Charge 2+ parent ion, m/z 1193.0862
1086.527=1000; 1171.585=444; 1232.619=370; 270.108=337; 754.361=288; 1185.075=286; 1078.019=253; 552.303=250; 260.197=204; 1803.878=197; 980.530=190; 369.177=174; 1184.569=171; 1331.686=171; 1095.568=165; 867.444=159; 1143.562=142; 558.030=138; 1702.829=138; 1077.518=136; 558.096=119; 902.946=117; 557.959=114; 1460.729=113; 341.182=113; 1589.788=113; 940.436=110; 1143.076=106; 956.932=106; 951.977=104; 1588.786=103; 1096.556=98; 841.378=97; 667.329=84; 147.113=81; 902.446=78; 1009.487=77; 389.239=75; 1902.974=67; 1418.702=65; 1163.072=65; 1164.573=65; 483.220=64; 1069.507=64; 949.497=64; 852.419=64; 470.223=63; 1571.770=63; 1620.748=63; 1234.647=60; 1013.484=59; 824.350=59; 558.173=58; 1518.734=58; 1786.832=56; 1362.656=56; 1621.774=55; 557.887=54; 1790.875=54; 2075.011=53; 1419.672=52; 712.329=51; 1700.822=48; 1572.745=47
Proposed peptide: [Carbamyl]-GLPGDVTNQEVHDLLSDYELK (confidence 0.99)
Modified residues: carbamylation on the N-terminus; Molecular formula: C103H161N27O38; Protein match: Ribonucleoprotein PTB-binding 1 (RAVER1, Q8IY67); Position in protein: 65-85; Neutral mass: 2384.158 Da; Order not shown by the fragments: H12-D13
Annotation:
147.11  y1 +K
260.20  y2 +L
389.24  y3 +E
552.30  y4 +Y
667.33  y5 +D
754.36  y6 +S
867.44  y7 +L
980.53  y8 +L
1232.62  y10 +HD
1331.69  y11 +V
1460.73  y12 +E
1588.79  y13 +Q
1702.83  y14 +N
1803.88  y15 +T
902.45  y15 2+
951.98  y16 2+ +V
1009.49  y17 2+ +D
2075.01  y18 +G
1086.53  y19 2+ +P
1143.08  y20 2+ +L
483.22  b5
1571.77  y13-NH3
1077.52  y19-H2O 2+
1078.02  y19-NH3 2+
1700.82  b16-H2O
1184.57  prec-NH3 2+
270.11  PGD internal
369.18  PGDV internal
470.22  PGDVT internal
902.95  y15 2+ iso1
1185.08  prec-NH3 2+ iso1
1589.79  y13 iso1

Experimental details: The sample was prepared from Homo sapiens. For digestion, trypsin was used. Peptide fragmentation: HCD.